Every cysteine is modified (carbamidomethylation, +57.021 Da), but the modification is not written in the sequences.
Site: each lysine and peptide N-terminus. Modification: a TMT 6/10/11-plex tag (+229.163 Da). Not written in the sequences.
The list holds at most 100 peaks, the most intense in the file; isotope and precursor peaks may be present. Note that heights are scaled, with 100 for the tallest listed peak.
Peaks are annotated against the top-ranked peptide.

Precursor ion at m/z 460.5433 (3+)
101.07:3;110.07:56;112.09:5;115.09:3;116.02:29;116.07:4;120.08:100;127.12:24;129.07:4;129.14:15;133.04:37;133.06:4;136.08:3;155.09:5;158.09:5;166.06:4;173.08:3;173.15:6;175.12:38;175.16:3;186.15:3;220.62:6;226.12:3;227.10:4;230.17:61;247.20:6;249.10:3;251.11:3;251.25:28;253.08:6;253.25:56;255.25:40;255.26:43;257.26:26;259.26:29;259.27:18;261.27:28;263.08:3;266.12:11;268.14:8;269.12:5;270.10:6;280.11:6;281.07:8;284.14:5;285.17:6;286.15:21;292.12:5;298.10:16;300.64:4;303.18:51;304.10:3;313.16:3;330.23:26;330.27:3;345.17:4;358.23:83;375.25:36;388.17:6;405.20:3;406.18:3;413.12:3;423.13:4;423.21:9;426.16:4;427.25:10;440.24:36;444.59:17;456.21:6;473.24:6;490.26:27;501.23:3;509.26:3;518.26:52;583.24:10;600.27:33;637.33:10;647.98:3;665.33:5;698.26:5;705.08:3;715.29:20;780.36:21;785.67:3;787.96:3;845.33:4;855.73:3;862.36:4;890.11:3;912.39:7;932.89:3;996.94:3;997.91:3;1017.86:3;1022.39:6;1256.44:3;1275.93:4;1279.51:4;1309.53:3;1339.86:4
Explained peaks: y1 at 175.12; y2 at 303.18; y3 at 440.24; y3(2+) at 220.62; y4 at 600.27; y4(2+) at 300.64; y5 at 715.29; y6 at 862.36; y7 at 1022.39; b1 at 358.23; b2 at 518.26; b3 at 665.33; b4 at 780.36; y1-NH3 at 158.09; y2-H2O at 285.17; y2-NH3 at 286.15; y3-NH3 at 423.21; y4-NH3 at 583.24; y4-NH3(2+) at 292.12; y5-NH3 at 698.26; y6-NH3 at 845.33; b2-NH3 at 501.23; a1 at 330.23; a2 at 490.26; a3 at 637.33; internal HQ at 266.12; internal CH-CO at 270.10; internal CH at 298.10; internal DCH at 413.12; internal CFD at 423.13; internal CHQ at 426.16; imm Q at 101.07; imm H at 110.07; imm R-NH3 at 112.09; imm F at 120.08; imm C(cam) at 133.04; intact tag at 230.17; reporter at 127.12; reporter at 129.14
Peptide call: QCFDCHQR (almost certain)
PTMs: only the fixed ones; Formula: C53[13C]4H87N18[15N]O17S2; Monoisotopic mass: 1378.6073 Da; Mass error: +0.5 ppm; Species: Mytilus galloprovincialis; Observed mass: 1378.608 Da; Residues whose order the peaks leave open: none

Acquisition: Source organism: Mytilus galloprovincialis. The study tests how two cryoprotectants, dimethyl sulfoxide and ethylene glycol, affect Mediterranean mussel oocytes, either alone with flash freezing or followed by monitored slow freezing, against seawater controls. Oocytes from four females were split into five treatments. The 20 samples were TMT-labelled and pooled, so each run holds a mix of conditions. The proteins had been digested by trypsin. Spectra were acquired on LTQ Orbitrap Elite.